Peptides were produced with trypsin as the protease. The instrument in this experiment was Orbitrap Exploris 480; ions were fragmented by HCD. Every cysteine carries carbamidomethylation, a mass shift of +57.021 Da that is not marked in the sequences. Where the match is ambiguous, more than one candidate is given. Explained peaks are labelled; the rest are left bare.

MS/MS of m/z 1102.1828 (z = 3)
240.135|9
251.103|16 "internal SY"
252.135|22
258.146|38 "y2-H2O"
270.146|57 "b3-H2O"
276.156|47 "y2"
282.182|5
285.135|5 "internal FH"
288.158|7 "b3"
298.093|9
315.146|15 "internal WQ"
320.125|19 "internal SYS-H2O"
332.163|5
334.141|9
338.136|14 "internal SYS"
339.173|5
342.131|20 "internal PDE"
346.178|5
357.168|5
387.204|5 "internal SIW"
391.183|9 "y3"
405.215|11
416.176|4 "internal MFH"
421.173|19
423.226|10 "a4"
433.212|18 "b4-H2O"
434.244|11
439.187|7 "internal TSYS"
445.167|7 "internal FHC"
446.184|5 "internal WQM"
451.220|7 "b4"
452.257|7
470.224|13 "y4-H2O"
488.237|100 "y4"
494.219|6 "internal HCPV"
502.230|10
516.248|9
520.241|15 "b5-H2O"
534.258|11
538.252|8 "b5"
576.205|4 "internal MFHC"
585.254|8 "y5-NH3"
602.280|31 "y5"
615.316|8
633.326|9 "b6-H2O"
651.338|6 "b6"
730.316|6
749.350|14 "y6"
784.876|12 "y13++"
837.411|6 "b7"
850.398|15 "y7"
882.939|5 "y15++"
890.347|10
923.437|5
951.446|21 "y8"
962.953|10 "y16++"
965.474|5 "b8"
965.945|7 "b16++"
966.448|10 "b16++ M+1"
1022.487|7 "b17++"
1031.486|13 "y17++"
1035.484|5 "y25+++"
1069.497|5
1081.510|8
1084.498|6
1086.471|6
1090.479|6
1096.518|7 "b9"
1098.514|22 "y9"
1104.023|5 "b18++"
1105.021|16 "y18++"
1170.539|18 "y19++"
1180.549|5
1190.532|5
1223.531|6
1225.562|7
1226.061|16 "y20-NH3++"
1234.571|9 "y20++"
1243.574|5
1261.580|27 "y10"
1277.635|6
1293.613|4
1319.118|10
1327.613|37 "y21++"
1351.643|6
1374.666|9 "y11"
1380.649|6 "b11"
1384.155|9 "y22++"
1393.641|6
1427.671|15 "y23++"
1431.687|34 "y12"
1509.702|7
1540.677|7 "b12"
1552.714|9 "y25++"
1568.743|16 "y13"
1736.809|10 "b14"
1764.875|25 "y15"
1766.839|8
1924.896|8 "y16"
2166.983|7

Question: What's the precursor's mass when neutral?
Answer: The neutral mass is 3303.527 Da, from (m/z − 1.00728) × 3.

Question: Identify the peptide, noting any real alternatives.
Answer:
* VTSYSIWQMFHCPVHGLYFTTFNPDEK 99%